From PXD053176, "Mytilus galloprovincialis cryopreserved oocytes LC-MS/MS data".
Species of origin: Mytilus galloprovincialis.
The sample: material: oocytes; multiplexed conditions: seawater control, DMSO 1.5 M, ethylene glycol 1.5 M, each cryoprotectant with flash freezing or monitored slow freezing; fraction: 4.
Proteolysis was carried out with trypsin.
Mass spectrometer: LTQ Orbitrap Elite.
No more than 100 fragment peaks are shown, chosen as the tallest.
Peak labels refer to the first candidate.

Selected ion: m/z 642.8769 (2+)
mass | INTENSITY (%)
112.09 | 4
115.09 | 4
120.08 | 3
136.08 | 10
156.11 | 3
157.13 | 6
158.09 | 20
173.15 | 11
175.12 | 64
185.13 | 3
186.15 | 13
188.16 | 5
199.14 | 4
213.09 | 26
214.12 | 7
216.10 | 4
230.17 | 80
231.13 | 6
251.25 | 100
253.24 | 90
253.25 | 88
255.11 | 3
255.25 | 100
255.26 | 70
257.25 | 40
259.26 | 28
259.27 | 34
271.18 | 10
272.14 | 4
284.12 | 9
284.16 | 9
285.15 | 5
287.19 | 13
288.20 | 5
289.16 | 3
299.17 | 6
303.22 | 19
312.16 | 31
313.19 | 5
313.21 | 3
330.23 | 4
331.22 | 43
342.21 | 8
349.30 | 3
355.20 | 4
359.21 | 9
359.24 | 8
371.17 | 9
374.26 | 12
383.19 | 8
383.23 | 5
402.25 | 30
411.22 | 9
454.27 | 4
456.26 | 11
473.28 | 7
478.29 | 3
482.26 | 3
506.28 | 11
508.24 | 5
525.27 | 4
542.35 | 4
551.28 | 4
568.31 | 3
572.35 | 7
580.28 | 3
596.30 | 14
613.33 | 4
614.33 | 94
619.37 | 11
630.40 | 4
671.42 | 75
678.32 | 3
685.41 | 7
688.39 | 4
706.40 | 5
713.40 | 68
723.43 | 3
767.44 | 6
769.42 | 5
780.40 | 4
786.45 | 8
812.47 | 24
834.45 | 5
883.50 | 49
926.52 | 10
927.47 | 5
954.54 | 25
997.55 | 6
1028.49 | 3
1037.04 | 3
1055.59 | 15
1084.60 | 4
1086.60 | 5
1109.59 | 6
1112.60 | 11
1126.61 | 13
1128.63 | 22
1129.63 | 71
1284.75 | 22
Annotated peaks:
- y1, 175.12
- y2, 288.20
- y3, 359.24
- y4, 473.28
- y5, 572.35
- y6, 671.42
- y7, 786.45
- y8, 883.50
- y9, 954.54
- b1, 331.22
- b2, 402.25
- b4, 614.33
- b5, 713.40
- b6, 812.47
- b7, 926.52
- b8, 997.55
- y1-NH3, 158.09
- y2-NH3, 271.18
- y3-NH3, 342.21
- y4-NH3, 456.26
- y7-NH3, 769.42
- a1, 303.22
- a2, 374.26
- a5, 685.41
- p, 1284.75
- int(APD), 284.12
- int(VNA), 285.15
- int(NAI), 299.17
- int(PDV), 312.16
- int(VVN), 313.19
- int(APDV), 383.19
- int(PDVV), 411.22
- int(PDVVN), 525.27
- int(PDVVNA), 596.30
- R-NH3 immonium, 112.09
- whole tag, 230.17
Peptide matches:
  (tmt)-TAPDVVNAIR [0.99]
Mass error: -0.6 ppm; Share of listed intensity explained: 45%; Cleavages seen: 9 of 9; From protein: CSMD (MGAL_10B076815, A0A8B6GEX6); Species: Mytilus galloprovincialis